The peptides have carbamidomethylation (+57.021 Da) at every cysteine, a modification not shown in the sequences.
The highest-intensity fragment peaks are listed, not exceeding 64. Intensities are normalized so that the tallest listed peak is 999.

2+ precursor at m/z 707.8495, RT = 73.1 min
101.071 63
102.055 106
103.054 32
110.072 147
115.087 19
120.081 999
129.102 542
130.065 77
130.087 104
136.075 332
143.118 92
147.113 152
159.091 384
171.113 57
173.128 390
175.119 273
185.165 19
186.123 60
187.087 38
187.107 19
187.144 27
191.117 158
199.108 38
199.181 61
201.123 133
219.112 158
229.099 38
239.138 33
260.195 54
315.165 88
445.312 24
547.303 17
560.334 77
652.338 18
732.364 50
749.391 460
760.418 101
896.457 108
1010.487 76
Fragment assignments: 120.081 imm F; 136.075 imm Y; 159.091 imm W; 175.119 y1; 191.117 a2; 219.112 b2; 315.165 int(GTGV); 652.338 y6; 732.364 y7-NH3; 749.391 y7; 896.457 y8
Interpretation: FAWNFPGTGVYR
Match confidence: 0.99
Formula: C69H91N17O16
Precursor error: +1.0 ppm
Matched intensity: 54%
Bond coverage: 5 of 11
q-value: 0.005
Order not shown by the fragments: F1-A2, W3-N4, G7-Y11

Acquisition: The sample is from Arabidopsis thaliana. Experimental condition: strain: Col-0; material: roots; treatment: naphthyl acetic acid; dose: 5 µM; time: 3 days after treatment (17 days growth); medium: 0.3x Murashige and Skoog, 1% sucrose, liquid; extract: anti-GFP co-immunoprecipitation of crosslinked microsomes. Peptides were generated by digestion with trypsin. MS/MS acquired on Q Exactive.